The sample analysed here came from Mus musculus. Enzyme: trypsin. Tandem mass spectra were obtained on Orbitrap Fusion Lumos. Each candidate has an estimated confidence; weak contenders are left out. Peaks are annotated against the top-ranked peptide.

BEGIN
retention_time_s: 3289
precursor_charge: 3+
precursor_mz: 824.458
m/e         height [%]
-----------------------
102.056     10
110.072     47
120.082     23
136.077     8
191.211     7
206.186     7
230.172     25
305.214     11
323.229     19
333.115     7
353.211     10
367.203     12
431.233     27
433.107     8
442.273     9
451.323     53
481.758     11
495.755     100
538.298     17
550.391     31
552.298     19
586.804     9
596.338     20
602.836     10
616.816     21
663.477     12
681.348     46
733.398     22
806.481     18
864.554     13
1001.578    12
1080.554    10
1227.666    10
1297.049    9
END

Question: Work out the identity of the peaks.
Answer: 451.323 [y1], 550.391 [y2], 663.477 [y3], 864.554 [y5], 596.338 [b2], 733.398 [b3], 367.203 [b3(2+)], 431.233 [b4(2+)], 495.755 [b5(2+)], 552.298 [b6(2+)], 616.816 [b7(2+)], 681.348 [b8(2+)], 102.056 [immonium E], 110.072 [immonium H], 120.082 [immonium F], 136.077 [immonium Y], 305.214 [tag ion]

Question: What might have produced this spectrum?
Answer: [TMTpro]-QYHQEIEEFVSNLVK[TMTpro]
Probability: 99%
Not ruled out: none in contention